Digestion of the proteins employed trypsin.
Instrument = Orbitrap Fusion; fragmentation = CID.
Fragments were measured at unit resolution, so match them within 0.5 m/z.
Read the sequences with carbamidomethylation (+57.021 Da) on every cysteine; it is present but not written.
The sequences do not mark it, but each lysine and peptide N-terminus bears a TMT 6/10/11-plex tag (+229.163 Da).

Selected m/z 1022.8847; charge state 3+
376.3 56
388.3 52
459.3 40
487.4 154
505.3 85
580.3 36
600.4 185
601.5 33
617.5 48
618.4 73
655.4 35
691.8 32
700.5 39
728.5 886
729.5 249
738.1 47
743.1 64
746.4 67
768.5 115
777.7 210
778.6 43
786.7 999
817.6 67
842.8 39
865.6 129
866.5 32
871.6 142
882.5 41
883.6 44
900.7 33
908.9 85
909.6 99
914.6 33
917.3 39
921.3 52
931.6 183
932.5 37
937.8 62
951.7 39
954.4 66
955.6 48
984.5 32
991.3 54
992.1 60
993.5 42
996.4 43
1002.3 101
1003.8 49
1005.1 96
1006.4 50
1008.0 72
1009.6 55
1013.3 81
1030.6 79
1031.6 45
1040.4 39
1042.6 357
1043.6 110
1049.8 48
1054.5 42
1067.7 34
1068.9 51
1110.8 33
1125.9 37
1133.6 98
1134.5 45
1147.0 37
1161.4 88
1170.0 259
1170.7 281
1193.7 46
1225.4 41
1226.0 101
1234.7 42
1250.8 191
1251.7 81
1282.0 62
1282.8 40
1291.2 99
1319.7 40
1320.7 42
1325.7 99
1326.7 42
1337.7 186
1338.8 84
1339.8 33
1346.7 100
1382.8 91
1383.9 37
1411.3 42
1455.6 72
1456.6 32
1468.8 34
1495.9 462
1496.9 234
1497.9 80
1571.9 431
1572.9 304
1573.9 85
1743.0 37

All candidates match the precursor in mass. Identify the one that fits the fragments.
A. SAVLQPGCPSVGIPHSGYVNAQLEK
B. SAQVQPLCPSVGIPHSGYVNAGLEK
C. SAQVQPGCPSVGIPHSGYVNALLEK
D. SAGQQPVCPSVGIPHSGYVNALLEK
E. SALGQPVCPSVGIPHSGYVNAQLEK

SAVLQPGCPSVGIPHSGYVNAQLEK, listed as A. Count of matched b and y ions: 37 for A, 12 for B, 11 for C, 10 for D and 32 for E.

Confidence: 99%
Explained peaks: 376.3 y1+, 505.3 y2+, 618.4 y3+, 746.4 y4+, 817.6 y5+, 931.6 y6+, 1030.6 y7+, 1193.7 y8+, 1250.8 y9+, 1337.7 y10+, 1571.9 y12+, 786.7 y12++, 871.6 y14++, 1013.3 y17++, 1170.0 y20++, 1291.2 y22++, 388.3 b2+, 487.4 b3+, 600.4 b4+, 728.5 b5+, 882.5 b7+, 1042.6 b8+, 1325.7 b11+, 1382.8 b12+, 1495.9 b13+, 865.6 b15++, 908.9 b16++, 1125.9 b20++, 914.6 y6-NH3+, 1320.7 y10-NH3+, 700.5 a5+, 1161.4 b21++ or y20-H2O++, 601.5 b4+ iso1, 932.5 y6+ iso1, 1031.6 y7+ iso1, 1043.6 b8+ iso1, 1251.7 y9+ iso1, 1326.7 b11+ iso1, 1338.8 y10+ iso1, 1383.9 b12+ iso1, 1496.9 b13+ iso1, 1572.9 y12+ iso1